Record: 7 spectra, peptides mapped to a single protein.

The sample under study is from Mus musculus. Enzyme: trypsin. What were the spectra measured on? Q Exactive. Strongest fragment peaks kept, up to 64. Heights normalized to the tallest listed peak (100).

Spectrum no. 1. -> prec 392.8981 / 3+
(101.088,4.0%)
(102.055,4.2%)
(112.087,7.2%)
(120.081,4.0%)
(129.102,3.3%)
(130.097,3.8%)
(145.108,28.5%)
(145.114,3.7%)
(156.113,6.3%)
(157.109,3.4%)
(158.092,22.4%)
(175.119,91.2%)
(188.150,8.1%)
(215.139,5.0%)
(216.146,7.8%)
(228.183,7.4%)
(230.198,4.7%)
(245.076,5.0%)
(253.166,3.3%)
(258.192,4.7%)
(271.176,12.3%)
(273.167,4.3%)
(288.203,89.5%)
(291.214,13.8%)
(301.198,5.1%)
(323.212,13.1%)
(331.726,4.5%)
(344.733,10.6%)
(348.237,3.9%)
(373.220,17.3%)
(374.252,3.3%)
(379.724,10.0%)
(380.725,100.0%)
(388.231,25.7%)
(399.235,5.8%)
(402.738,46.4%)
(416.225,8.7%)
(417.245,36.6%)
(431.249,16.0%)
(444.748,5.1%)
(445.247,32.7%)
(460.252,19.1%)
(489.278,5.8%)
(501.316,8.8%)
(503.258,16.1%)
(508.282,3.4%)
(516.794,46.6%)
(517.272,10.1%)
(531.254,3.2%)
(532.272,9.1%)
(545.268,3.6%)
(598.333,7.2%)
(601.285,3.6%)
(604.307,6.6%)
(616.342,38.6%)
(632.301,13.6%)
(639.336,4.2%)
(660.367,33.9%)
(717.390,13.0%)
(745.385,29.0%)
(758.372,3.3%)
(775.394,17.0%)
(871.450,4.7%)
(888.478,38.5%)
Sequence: [+144.1021]-LDK[+144.1021]DEIR
P(correct): 0.99
Ions assigned:
(101.088,4.0%) [?]
(102.055,4.2%) [immonium E]
(112.087,7.2%) [immonium R-NH3]
(120.081,4.0%) [?]
(129.102,3.3%) [?]
(130.097,3.8%) [?]
(145.108,28.5%) [whole tag]
(145.114,3.7%) [?]
(156.113,6.3%) [?]
(157.109,3.4%) [y1-H2O]
(158.092,22.4%) [y1-NH3]
(175.119,91.2%) [y1]
(188.150,8.1%) [?]
(215.139,5.0%) [?]
(216.146,7.8%) [?]
(228.183,7.4%) [?]
(230.198,4.7%) [a1]
(245.076,5.0%) [int DE]
(253.166,3.3%) [?]
(258.192,4.7%) [b1]
(271.176,12.3%) [y2-NH3]
(273.167,4.3%) [?]
(288.203,89.5%) [y2]
(291.214,13.8%) [?]
(301.198,5.1%) [?]
(323.212,13.1%) [b3 2+]
(331.726,4.5%) [?]
(344.733,10.6%) [?]
(348.237,3.9%) [?]
(373.220,17.3%) [b2]
(374.252,3.3%) [?]
(379.724,10.0%) [?]
(380.725,100.0%) [b4 2+]
(388.231,25.7%) [int DK[+144.1021]]
(399.235,5.8%) [y3-H2O]
(402.738,46.4%) [y5 2+]
(416.225,8.7%) [?]
(417.245,36.6%) [y3]
(431.249,16.0%) [?]
(444.748,5.1%) [?]
(445.247,32.7%) [b5 2+]
(460.252,19.1%) [y6 2+]
(489.278,5.8%) [?]
(501.316,8.8%) [?]
(503.258,16.1%) [int DK[+144.1021]D]
(508.282,3.4%) [?]
(516.794,46.6%) [?]
(517.272,10.1%) [int K[+144.1021]DE]
(531.254,3.2%) [?]
(532.272,9.1%) [y4]
(545.268,3.6%) [?]
(598.333,7.2%) [?]
(601.285,3.6%) [?]
(604.307,6.6%) [?]
(616.342,38.6%) [?]
(632.301,13.6%) [int DK[+144.1021]DE]
(639.336,4.2%) [?]
(660.367,33.9%) [?]
(717.390,13.0%) [?]
(745.385,29.0%) [?]
(758.372,3.3%) [?]
(775.394,17.0%) [?]
(871.450,4.7%) [?]
(888.478,38.5%) [?]

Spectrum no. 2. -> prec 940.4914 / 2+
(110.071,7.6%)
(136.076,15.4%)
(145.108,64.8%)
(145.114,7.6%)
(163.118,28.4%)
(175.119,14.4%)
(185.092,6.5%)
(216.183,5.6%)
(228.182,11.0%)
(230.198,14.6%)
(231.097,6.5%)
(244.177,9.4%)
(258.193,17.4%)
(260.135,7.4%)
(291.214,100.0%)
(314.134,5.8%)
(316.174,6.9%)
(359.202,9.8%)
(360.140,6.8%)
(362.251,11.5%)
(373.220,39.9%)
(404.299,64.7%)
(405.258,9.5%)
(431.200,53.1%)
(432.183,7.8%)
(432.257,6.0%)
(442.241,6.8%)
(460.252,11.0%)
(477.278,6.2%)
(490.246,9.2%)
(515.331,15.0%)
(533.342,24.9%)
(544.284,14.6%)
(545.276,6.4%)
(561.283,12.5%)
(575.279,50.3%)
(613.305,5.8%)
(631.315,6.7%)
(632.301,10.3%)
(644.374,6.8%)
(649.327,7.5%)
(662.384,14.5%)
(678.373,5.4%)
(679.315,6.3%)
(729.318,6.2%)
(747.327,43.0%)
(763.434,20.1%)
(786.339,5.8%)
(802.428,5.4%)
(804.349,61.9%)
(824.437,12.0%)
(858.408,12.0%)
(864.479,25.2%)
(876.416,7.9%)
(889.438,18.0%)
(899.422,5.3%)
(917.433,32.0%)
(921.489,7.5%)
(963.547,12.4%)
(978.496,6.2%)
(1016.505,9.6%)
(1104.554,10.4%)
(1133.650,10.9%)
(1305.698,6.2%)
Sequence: [+144.1021]-IDSDGDGLVTTEELK[+144.1021]
P(correct): 0.99
Ions assigned:
(110.071,7.6%) [?]
(136.076,15.4%) [?]
(145.108,64.8%) [whole tag]
(145.114,7.6%) [?]
(163.118,28.4%) [?]
(175.119,14.4%) [?]
(185.092,6.5%) [?]
(216.183,5.6%) [?]
(228.182,11.0%) [?]
(230.198,14.6%) [a1]
(231.097,6.5%) [int TE]
(244.177,9.4%) [?]
(258.193,17.4%) [b1]
(260.135,7.4%) [?]
(291.214,100.0%) [y1]
(314.134,5.8%) [?]
(316.174,6.9%) [?]
(359.202,9.8%) [?]
(360.140,6.8%) [int TEE]
(362.251,11.5%) [?]
(373.220,39.9%) [b2]
(404.299,64.7%) [y2]
(405.258,9.5%) [?]
(431.200,53.1%) [?]
(432.183,7.8%) [?]
(432.257,6.0%) [a3]
(442.241,6.8%) [b3-H2O]
(460.252,11.0%) [b3]
(477.278,6.2%) [?]
(490.246,9.2%) [?]
(515.331,15.0%) [y3-H2O]
(533.342,24.9%) [y3]
(544.284,14.6%) [?]
(545.276,6.4%) [?]
(561.283,12.5%) [?]
(575.279,50.3%) [b4]
(613.305,5.8%) [?]
(631.315,6.7%) [?]
(632.301,10.3%) [b5]
(644.374,6.8%) [y4-H2O]
(649.327,7.5%) [?]
(662.384,14.5%) [y4]
(678.373,5.4%) [?]
(679.315,6.3%) [?]
(729.318,6.2%) [b6-H2O]
(747.327,43.0%) [b6]
(763.434,20.1%) [y5]
(786.339,5.8%) [b7-H2O]
(802.428,5.4%) [?]
(804.349,61.9%) [b7]
(824.437,12.0%) [?]
(858.408,12.0%) [?]
(864.479,25.2%) [y6]
(876.416,7.9%) [?]
(889.438,18.0%) [a8]
(899.422,5.3%) [b8-H2O]
(917.433,32.0%) [b8]
(921.489,7.5%) [?]
(963.547,12.4%) [y7]
(978.496,6.2%) [?]
(1016.505,9.6%) [b9]
(1104.554,10.4%) [?]
(1133.650,10.9%) [y9]
(1305.698,6.2%) [y11]

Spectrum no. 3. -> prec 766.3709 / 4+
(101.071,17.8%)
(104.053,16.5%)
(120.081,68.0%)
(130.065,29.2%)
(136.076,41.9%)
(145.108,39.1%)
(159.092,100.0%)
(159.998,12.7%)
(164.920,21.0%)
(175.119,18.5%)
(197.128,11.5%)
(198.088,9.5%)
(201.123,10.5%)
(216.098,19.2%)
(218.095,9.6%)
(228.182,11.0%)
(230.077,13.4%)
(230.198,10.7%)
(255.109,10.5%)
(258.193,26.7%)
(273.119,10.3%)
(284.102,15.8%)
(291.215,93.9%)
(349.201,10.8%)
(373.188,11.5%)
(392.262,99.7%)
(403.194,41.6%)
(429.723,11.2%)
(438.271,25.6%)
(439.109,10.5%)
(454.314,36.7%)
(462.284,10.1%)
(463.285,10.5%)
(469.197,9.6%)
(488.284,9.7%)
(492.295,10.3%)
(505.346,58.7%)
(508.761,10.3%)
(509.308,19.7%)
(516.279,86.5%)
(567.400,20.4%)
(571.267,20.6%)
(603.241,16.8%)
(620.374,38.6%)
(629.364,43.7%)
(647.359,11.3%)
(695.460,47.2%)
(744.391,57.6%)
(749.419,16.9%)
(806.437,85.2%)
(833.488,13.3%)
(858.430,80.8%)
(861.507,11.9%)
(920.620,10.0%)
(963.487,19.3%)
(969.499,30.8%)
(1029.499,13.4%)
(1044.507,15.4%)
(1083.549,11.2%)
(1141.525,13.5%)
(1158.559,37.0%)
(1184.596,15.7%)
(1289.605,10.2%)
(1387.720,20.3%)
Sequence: [+144.1021]-EEILDNWNMFVGSQATNYGEDLTK[+144.1021]
P(correct): 0.99
Ions assigned:
(101.071,17.8%) [immonium Q]
(104.053,16.5%) [immonium M]
(120.081,68.0%) [immonium F]
(130.065,29.2%) [?]
(136.076,41.9%) [immonium Y]
(145.108,39.1%) [whole tag]
(159.092,100.0%) [immonium W]
(159.998,12.7%) [?]
(164.920,21.0%) [?]
(175.119,18.5%) [?]
(197.128,11.5%) [?]
(198.088,9.5%) [int SQ-H2O]
(201.123,10.5%) [?]
(216.098,19.2%) [int SQ]
(218.095,9.6%) [?]
(228.182,11.0%) [?]
(230.077,13.4%) [int DN]
(230.198,10.7%) [?]
(255.109,10.5%) [int GSQ-H2O]
(258.193,26.7%) [?]
(273.119,10.3%) [int GSQ]
(284.102,15.8%) [?]
(291.215,93.9%) [y1]
(349.201,10.8%) [?]
(373.188,11.5%) [?]
(392.262,99.7%) [y2]
(403.194,41.6%) [b2]
(429.723,11.2%) [?]
(438.271,25.6%) [?]
(439.109,10.5%) [?]
(454.314,36.7%) [?]
(462.284,10.1%) [?]
(463.285,10.5%) [?]
(469.197,9.6%) [?]
(488.284,9.7%) [a3]
(492.295,10.3%) [?]
(505.346,58.7%) [y3]
(508.761,10.3%) [?]
(509.308,19.7%) [?]
(516.279,86.5%) [b3]
(567.400,20.4%) [?]
(571.267,20.6%) [?]
(603.241,16.8%) [?]
(620.374,38.6%) [y4]
(629.364,43.7%) [b4]
(647.359,11.3%) [?]
(695.460,47.2%) [?]
(744.391,57.6%) [b5]
(749.419,16.9%) [y5]
(806.437,85.2%) [y6]
(833.488,13.3%) [?]
(858.430,80.8%) [b6]
(861.507,11.9%) [?]
(920.620,10.0%) [?]
(963.487,19.3%) [?]
(969.499,30.8%) [y7]
(1029.499,13.4%) [?]
(1044.507,15.4%) [b7]
(1083.549,11.2%) [y8]
(1141.525,13.5%) [b8-NH3]
(1158.559,37.0%) [b8]
(1184.596,15.7%) [y9]
(1289.605,10.2%) [b9]
(1387.720,20.3%) [?]

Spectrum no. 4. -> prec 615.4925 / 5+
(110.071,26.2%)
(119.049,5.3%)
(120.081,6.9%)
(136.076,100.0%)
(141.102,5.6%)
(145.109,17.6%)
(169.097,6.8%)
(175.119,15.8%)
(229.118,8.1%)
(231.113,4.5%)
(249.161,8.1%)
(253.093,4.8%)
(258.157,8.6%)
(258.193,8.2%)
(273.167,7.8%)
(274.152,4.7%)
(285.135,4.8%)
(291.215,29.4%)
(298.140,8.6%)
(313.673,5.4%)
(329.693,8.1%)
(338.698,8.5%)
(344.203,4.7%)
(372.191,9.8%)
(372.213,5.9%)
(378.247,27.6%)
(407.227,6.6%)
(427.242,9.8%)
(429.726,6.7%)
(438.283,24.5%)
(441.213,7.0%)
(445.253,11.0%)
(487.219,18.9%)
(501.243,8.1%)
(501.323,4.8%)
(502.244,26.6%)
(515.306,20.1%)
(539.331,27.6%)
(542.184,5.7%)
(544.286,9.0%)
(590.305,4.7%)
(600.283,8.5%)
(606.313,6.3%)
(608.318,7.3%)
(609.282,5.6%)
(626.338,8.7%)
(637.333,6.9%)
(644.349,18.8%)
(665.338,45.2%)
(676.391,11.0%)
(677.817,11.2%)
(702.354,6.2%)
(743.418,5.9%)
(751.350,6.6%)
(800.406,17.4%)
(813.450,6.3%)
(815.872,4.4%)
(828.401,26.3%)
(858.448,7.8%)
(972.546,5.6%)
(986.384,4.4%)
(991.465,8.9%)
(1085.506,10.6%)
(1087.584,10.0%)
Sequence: [+144.1021]-QATYGYYLGNPAEFHDSSDHHTFK[+144.1021]
P(correct): 0.99
Ions assigned:
(110.071,26.2%) [immonium H]
(119.049,5.3%) [?]
(120.081,6.9%) [immonium F]
(136.076,100.0%) [immonium Y]
(141.102,5.6%) [int PA-CO]
(145.109,17.6%) [whole tag]
(169.097,6.8%) [int PA]
(175.119,15.8%) [?]
(229.118,8.1%) [?]
(231.113,4.5%) [?]
(249.161,8.1%) [?]
(253.093,4.8%) [int HD]
(258.157,8.6%) [?]
(258.193,8.2%) [?]
(273.167,7.8%) [b1]
(274.152,4.7%) [?]
(285.135,4.8%) [int FH]
(291.215,29.4%) [y1]
(298.140,8.6%) [int PAE]
(313.673,5.4%) [?]
(329.693,8.1%) [y4-H2O 2+]
(338.698,8.5%) [y4 2+]
(344.203,4.7%) [b2]
(372.191,9.8%) [?]
(372.213,5.9%) [?]
(378.247,27.6%) [?]
(407.227,6.6%) [y5 2+]
(427.242,9.8%) [b3-H2O]
(429.726,6.7%) [?]
(438.283,24.5%) [y2]
(441.213,7.0%) [?]
(445.253,11.0%) [b3]
(487.219,18.9%) [?]
(501.243,8.1%) [?]
(501.323,4.8%) [?]
(502.244,26.6%) [?]
(515.306,20.1%) [?]
(539.331,27.6%) [y3]
(542.184,5.7%) [?]
(544.286,9.0%) [?]
(590.305,4.7%) [b4-H2O]
(600.283,8.5%) [y14 3+]
(606.313,6.3%) [?]
(608.318,7.3%) [b4]
(609.282,5.6%) [y9 2+]
(626.338,8.7%) [?]
(637.333,6.9%) [?]
(644.349,18.8%) [?]
(665.338,45.2%) [b5]
(676.391,11.0%) [y4]
(677.817,11.2%) [y10 2+]
(702.354,6.2%) [?]
(743.418,5.9%) [?]
(751.350,6.6%) [y11 2+]
(800.406,17.4%) [a6]
(813.450,6.3%) [y5]
(815.872,4.4%) [y12 2+]
(828.401,26.3%) [b6]
(858.448,7.8%) [?]
(972.546,5.6%) [?]
(986.384,4.4%) [?]
(991.465,8.9%) [b7]
(1085.506,10.6%) [y8-NH3]
(1087.584,10.0%) [?]

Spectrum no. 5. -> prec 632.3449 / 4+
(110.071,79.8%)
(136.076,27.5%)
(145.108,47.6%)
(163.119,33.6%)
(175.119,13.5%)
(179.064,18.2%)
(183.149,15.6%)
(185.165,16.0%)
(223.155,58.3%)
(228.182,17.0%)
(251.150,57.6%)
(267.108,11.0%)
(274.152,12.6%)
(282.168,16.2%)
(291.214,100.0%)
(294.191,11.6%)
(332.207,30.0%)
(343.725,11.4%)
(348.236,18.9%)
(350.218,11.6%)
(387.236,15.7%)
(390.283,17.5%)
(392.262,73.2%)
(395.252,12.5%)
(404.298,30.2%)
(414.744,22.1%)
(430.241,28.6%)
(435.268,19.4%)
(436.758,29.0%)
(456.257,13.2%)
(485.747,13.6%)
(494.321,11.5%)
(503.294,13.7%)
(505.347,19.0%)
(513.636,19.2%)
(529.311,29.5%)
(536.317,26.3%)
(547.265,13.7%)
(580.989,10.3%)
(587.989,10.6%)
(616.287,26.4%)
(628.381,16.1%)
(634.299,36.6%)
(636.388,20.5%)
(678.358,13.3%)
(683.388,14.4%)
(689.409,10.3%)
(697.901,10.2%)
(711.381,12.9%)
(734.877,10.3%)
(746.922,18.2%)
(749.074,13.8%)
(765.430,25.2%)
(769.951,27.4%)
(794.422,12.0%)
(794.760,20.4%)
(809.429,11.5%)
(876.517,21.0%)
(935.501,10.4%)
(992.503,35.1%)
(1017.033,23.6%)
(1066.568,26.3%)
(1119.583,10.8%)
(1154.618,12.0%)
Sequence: [+144.1021]-HLVYESDK[+144.1021]NK[+144.1021]DEMLTK[+144.1021]
P(correct): 0.99
Ions assigned:
(110.071,79.8%) [immonium H]
(136.076,27.5%) [immonium Y]
(145.108,47.6%) [whole tag]
(163.119,33.6%) [?]
(175.119,13.5%) [?]
(179.064,18.2%) [?]
(183.149,15.6%) [?]
(185.165,16.0%) [?]
(223.155,58.3%) [?]
(228.182,17.0%) [?]
(251.150,57.6%) [?]
(267.108,11.0%) [?]
(274.152,12.6%) [?]
(282.168,16.2%) [b1]
(291.214,100.0%) [y1]
(294.191,11.6%) [?]
(332.207,30.0%) [?]
(343.725,11.4%) [?]
(348.236,18.9%) [?]
(350.218,11.6%) [?]
(387.236,15.7%) [?]
(390.283,17.5%) [?]
(392.262,73.2%) [y2]
(395.252,12.5%) [b2]
(404.298,30.2%) [?]
(414.744,22.1%) [?]
(430.241,28.6%) [?]
(435.268,19.4%) [?]
(436.758,29.0%) [?]
(456.257,13.2%) [?]
(485.747,13.6%) [?]
(494.321,11.5%) [b3]
(503.294,13.7%) [?]
(505.347,19.0%) [y3]
(513.636,19.2%) [y9 3+]
(529.311,29.5%) [?]
(536.317,26.3%) [?]
(547.265,13.7%) [?]
(580.989,10.3%) [y11 3+]
(587.989,10.6%) [b11 3+]
(616.287,26.4%) [?]
(628.381,16.1%) [?]
(634.299,36.6%) [?]
(636.388,20.5%) [y4]
(678.358,13.3%) [y13 3+]
(683.388,14.4%) [?]
(689.409,10.3%) [?]
(697.901,10.2%) [?]
(711.381,12.9%) [y14 3+]
(734.877,10.3%) [?]
(746.922,18.2%) [?]
(749.074,13.8%) [y15 3+]
(765.430,25.2%) [y5]
(769.951,27.4%) [y9 2+]
(794.422,12.0%) [?]
(794.760,20.4%) [?]
(809.429,11.5%) [?]
(876.517,21.0%) [?]
(935.501,10.4%) [y12 2+]
(992.503,35.1%) [?]
(1017.033,23.6%) [y13 2+]
(1066.568,26.3%) [y14 2+]
(1119.583,10.8%) [?]
(1154.618,12.0%) [?]

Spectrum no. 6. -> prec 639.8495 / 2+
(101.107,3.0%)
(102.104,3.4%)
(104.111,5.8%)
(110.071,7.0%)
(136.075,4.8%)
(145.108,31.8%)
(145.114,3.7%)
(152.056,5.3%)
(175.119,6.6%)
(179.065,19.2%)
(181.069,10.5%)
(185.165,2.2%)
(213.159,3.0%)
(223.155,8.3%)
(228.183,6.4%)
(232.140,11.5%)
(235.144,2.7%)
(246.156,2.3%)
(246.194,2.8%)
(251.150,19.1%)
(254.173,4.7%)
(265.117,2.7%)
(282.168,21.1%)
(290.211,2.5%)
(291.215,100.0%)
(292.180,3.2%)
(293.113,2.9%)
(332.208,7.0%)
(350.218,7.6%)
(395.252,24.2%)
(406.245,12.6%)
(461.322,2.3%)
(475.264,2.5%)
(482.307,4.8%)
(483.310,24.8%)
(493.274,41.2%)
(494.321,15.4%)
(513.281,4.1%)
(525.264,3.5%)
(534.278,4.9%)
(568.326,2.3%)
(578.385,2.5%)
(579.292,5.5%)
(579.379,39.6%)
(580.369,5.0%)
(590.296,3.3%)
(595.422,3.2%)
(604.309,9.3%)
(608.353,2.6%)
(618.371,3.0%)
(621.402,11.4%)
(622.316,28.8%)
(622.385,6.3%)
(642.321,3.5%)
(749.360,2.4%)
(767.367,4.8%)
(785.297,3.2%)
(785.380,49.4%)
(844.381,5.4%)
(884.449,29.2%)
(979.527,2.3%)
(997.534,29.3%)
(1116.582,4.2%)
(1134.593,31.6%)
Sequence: [+144.1021]-HLVYESDK[+144.1021]
P(correct): 0.99
Ions assigned:
(101.107,3.0%) [?]
(102.104,3.4%) [?]
(104.111,5.8%) [?]
(110.071,7.0%) [immonium H]
(136.075,4.8%) [immonium Y]
(145.108,31.8%) [whole tag]
(145.114,3.7%) [?]
(152.056,5.3%) [?]
(175.119,6.6%) [?]
(179.065,19.2%) [?]
(181.069,10.5%) [?]
(185.165,2.2%) [int LV-CO]
(213.159,3.0%) [int LV]
(223.155,8.3%) [?]
(228.183,6.4%) [?]
(232.140,11.5%) [?]
(235.144,2.7%) [?]
(246.156,2.3%) [?]
(246.194,2.8%) [?]
(251.150,19.1%) [?]
(254.173,4.7%) [a1]
(265.117,2.7%) [int YE-CO]
(282.168,21.1%) [b1]
(290.211,2.5%) [?]
(291.215,100.0%) [y1]
(292.180,3.2%) [?]
(293.113,2.9%) [int YE]
(332.208,7.0%) [?]
(350.218,7.6%) [?]
(395.252,24.2%) [b2]
(406.245,12.6%) [y2]
(461.322,2.3%) [?]
(475.264,2.5%) [y3-H2O]
(482.307,4.8%) [?]
(483.310,24.8%) [?]
(493.274,41.2%) [y3]
(494.321,15.4%) [b3]
(513.281,4.1%) [?]
(525.264,3.5%) [?]
(534.278,4.9%) [?]
(568.326,2.3%) [?]
(578.385,2.5%) [?]
(579.292,5.5%) [?]
(579.379,39.6%) [?]
(580.369,5.0%) [?]
(590.296,3.3%) [?]
(595.422,3.2%) [?]
(604.309,9.3%) [y4-H2O]
(608.353,2.6%) [?]
(618.371,3.0%) [?]
(621.402,11.4%) [?]
(622.316,28.8%) [y4]
(622.385,6.3%) [?]
(642.321,3.5%) [?]
(749.360,2.4%) [?]
(767.367,4.8%) [y5-H2O]
(785.297,3.2%) [?]
(785.380,49.4%) [y5]
(844.381,5.4%) [?]
(884.449,29.2%) [y6]
(979.527,2.3%) [y7-H2O]
(997.534,29.3%) [y7]
(1116.582,4.2%) [?]
(1134.593,31.6%) [?]

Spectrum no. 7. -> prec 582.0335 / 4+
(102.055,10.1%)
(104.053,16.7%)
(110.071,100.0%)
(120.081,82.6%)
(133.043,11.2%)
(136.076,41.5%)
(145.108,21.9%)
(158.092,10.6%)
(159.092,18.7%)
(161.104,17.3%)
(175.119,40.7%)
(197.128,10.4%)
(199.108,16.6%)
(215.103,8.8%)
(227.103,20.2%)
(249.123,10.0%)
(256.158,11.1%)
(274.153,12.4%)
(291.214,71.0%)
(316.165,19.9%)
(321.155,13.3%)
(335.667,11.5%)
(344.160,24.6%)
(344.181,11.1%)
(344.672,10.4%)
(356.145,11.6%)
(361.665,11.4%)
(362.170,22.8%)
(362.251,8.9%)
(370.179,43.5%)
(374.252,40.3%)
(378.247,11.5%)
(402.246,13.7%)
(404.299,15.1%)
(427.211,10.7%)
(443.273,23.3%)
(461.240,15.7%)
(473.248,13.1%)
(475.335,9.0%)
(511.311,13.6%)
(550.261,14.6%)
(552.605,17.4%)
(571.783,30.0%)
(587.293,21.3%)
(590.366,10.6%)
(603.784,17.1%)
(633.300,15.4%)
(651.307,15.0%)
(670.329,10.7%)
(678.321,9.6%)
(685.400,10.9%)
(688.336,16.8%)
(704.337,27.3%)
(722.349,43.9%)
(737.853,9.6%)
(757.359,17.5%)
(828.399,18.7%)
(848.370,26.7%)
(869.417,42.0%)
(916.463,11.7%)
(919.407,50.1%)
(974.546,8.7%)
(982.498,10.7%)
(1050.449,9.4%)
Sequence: [+144.1021]-EEFTAFLHPEEFEHM[+15.9949]K[+144.1021]
P(correct): 0.99
Ions assigned:
(102.055,10.1%) [immonium E]
(104.053,16.7%) [immonium M]
(110.071,100.0%) [immonium H]
(120.081,82.6%) [immonium F]
(133.043,11.2%) [?]
(136.076,41.5%) [?]
(145.108,21.9%) [whole tag]
(158.092,10.6%) [?]
(159.092,18.7%) [?]
(161.104,17.3%) [?]
(175.119,40.7%) [?]
(197.128,10.4%) [?]
(199.108,16.6%) [?]
(215.103,8.8%) [?]
(227.103,20.2%) [?]
(249.123,10.0%) [?]
(256.158,11.1%) [?]
(274.153,12.4%) [b1]
(291.214,71.0%) [y1]
(316.165,19.9%) [?]
(321.155,13.3%) [?]
(335.667,11.5%) [?]
(344.160,24.6%) [y4-NH3 2+]
(344.181,11.1%) [?]
(344.672,10.4%) [?]
(356.145,11.6%) [int PEE]
(361.665,11.4%) [?]
(362.170,22.8%) [?]
(362.251,8.9%) [?]
(370.179,43.5%) [?]
(374.252,40.3%) [y2-CH4SO]
(378.247,11.5%) [?]
(402.246,13.7%) [?]
(404.299,15.1%) [?]
(427.211,10.7%) [?]
(443.273,23.3%) [?]
(461.240,15.7%) [?]
(473.248,13.1%) [?]
(475.335,9.0%) [?]
(511.311,13.6%) [y3-CH4SO]
(550.261,14.6%) [b3]
(552.605,17.4%) [?]
(571.783,30.0%) [y8-CH4SO 2+]
(587.293,21.3%) [?]
(590.366,10.6%) [?]
(603.784,17.1%) [y8 2+]
(633.300,15.4%) [b4-H2O]
(651.307,15.0%) [b4]
(670.329,10.7%) [?]
(678.321,9.6%) [?]
(685.400,10.9%) [?]
(688.336,16.8%) [?]
(704.337,27.3%) [b5-H2O]
(722.349,43.9%) [b5]
(737.853,9.6%) [b11 2+]
(757.359,17.5%) [?]
(828.399,18.7%) [?]
(848.370,26.7%) [?]
(869.417,42.0%) [b6]
(916.463,11.7%) [y6-CH4SO]
(919.407,50.1%) [?]
(974.546,8.7%) [?]
(982.498,10.7%) [b7]
(1050.449,9.4%) [?]

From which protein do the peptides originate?
Reticulocalbin-1 (Rcn1, Q05186).

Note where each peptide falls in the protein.
IDSDGDGLVTTEELK (85-99), QATYGYYLGNPAEFHDSSDHHTFK (136-159), EEFTAFLHPEEFEHMK (183-198), LDKDEIR (258-264), HLVYESDK (281-288), HLVYESDKNKDEMLTK (281-296), EEILDNWNMFVGSQATNYGEDLTK (297-320).

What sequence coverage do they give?
Sequence coverage is 31% (102 of 325 residues).